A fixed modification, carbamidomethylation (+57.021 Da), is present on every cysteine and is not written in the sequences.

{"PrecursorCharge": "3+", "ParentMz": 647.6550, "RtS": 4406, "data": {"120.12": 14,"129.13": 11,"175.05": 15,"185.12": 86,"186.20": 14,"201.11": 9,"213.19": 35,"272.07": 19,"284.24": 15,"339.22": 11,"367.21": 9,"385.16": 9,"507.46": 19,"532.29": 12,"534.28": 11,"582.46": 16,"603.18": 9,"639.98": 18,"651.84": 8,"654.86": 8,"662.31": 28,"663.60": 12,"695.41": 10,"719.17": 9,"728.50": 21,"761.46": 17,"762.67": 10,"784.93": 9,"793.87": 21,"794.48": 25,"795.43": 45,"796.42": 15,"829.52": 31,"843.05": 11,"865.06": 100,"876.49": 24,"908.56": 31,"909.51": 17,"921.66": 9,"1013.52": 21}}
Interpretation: VIAAMEEALHDVGAGSGGTR
Conf.: 99%
Alternative assignments: -
Theoretical neutral mass: 1939.9422 Da
Precursor mass error: +0.5 ppm
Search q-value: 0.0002
Precursor neutral mass: 1939.943 Da
Peak identities: 175.05 -> y1, 534.28 -> y6, 662.31 -> y8, 761.46 -> y9, 876.49 -> y10, 1013.52 -> y11, 507.46 -> y11++, 728.50 -> y15++, 793.87 -> y16++, 829.52 -> y17++, 865.06 -> y18++, 921.66 -> y19++, 213.19 -> b2, 284.24 -> b3, 654.86 -> y14-H2O++, 784.93 -> y16-H2O++, 695.41 -> b14-H2O++, 185.12 -> a2

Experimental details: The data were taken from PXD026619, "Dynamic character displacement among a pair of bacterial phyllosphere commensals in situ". Species in the dataset: Rhizobium sp. Leaf68 and Sphingomonas sp. Leaf257. Enzymatic digestion was performed using trypsin. Instrument: Orbitrap Fusion (fragmentation by HCD). The fragment scans are low resolution (about ±0.5 m/z).